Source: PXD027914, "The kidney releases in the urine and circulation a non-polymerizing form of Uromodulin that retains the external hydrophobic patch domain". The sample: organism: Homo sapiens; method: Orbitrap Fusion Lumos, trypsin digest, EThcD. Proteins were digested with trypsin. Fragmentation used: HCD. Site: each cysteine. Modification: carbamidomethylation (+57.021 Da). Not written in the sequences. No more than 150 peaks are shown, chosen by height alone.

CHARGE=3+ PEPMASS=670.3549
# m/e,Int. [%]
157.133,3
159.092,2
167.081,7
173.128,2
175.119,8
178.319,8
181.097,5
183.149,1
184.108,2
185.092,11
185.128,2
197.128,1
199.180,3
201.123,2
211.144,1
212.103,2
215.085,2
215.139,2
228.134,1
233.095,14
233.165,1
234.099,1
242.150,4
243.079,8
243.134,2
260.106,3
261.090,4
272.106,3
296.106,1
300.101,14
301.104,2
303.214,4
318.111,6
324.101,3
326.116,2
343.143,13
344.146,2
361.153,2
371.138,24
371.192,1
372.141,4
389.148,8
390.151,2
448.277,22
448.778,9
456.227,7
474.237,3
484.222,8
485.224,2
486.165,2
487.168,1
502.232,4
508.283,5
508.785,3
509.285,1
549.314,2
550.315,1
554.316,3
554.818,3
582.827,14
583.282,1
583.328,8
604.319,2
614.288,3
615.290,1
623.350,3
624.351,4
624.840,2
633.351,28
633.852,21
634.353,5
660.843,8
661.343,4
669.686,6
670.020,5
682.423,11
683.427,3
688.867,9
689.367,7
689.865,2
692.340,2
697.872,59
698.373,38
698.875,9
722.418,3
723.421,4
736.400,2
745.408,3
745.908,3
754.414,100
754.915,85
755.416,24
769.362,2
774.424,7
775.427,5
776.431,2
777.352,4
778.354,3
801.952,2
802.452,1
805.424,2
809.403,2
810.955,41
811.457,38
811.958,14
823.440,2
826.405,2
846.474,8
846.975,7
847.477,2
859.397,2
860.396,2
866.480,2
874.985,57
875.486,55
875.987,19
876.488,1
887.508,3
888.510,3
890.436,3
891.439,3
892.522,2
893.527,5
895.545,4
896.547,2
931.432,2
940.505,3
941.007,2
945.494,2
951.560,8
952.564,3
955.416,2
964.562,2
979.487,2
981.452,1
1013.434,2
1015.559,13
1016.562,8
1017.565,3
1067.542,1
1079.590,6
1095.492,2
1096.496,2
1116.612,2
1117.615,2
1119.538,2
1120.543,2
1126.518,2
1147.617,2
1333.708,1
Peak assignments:
y1+ +R	175.119
y6+	682.423
y8+ +GR	895.545
y8++	448.277
y10++ +PD	554.316
y11++ +G	582.827
y12++ +T	633.351
y13++ +E	697.872
y14++ +I	754.414
y15++ +I	810.955
y16++ +A	846.474
y17++ +G	874.985
y18++ +M	940.505
b2+ +EM	261.090
b3+ +G	318.111
b4+ +A	389.148
b5+ +I	502.232
y11-NH3+	1147.617
y12-H2O++	624.351
y12-NH3++	624.840
y13-H2O++	688.867
y14-H2O++	745.408
y14-NH3++	745.908
y15-H2O++	801.952
b2-H2O+	243.079
b3-H2O+	300.101
b4-H2O+	371.138
b5-H2O+	484.222
b16-NH3++	809.403
a2+	233.095
a4+	361.153
a5+	474.237
internal AI-CO	157.133
internal LS-CO	173.128
internal PL-CO	183.149
internal AI	185.128
internal LS	201.123
internal PL	211.144
internal IE-CO	215.139
internal GAI	242.150
internal IE	243.134
internal MGA	260.106
a2+ iso1	234.099
b3-H2O+ iso1	301.104
b4-H2O+ iso1	372.141
b4+ iso1	390.151
y8++ iso1	448.778
b5-H2O+ iso1	485.224
y10++ iso1	554.818
y11++ iso1	583.328
y12++ iso1	633.852
y12++ iso2	634.353
y6+ iso1	683.427
y13-H2O++ iso1	689.367
y13-H2O++ iso2	689.865
y13++ iso1	698.373
y13++ iso2	698.875
y14++ iso1	754.915
y14++ iso2	755.416
y15-H2O++ iso1	802.452
y15++ iso1	811.457
y15++ iso2	811.958
y16++ iso1	846.975
y16++ iso2	847.477
y17++ iso1	875.486
y17++ iso2	875.987
y17++ iso3	876.488
y8+ iso1	896.547
y18++ iso1	941.007
Best candidate: EMGAIIETGPDGRPPLSIR (prob. 99%)
Modifications: none
Molecular formula: C86H145N25O28S
Monoisotopic mass: 2008.0412 Da
Bonds covered: 12 of 18
Measured neutral mass: 2008.043 Da
Residues the ladder does not order: P10-D11, G12-R13, P14-I18